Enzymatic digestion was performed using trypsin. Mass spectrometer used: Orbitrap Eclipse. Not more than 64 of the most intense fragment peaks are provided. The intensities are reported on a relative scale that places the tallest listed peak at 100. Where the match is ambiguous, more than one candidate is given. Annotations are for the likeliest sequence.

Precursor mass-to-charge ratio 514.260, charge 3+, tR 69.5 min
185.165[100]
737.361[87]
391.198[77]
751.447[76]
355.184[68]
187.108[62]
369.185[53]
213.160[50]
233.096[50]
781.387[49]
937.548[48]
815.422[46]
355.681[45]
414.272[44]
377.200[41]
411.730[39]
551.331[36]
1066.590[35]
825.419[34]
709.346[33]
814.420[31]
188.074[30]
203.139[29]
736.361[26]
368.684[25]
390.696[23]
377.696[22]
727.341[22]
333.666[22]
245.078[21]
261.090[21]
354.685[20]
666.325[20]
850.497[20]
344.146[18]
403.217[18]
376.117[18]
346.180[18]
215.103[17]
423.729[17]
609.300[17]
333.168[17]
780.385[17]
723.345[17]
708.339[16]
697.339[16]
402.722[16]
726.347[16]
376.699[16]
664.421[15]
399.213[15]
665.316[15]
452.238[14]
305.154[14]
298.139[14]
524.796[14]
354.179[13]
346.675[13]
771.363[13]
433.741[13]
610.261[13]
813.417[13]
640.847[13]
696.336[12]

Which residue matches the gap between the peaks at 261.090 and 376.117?
A residue mass of 115.027, that of aspartate (D), matches the observed gap of 115.027.

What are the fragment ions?
y4 at 414.272, y5 at 551.331, y6 at 664.421, y7 at 751.447, y9 at 937.548, y10 at 1066.590, y12 2+ at 640.847, b2 at 261.090, b3 at 376.117, y10-H2O 2+ at 524.796, a2 at 233.096

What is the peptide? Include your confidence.
#1 MEDVESVSLHGPLK (0.99)

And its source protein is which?
Thioredoxin reductase (trxB, P9WHH1), residues 90 to 103.

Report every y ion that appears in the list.
y4, y5, y6, y7, y9, y10 and y12.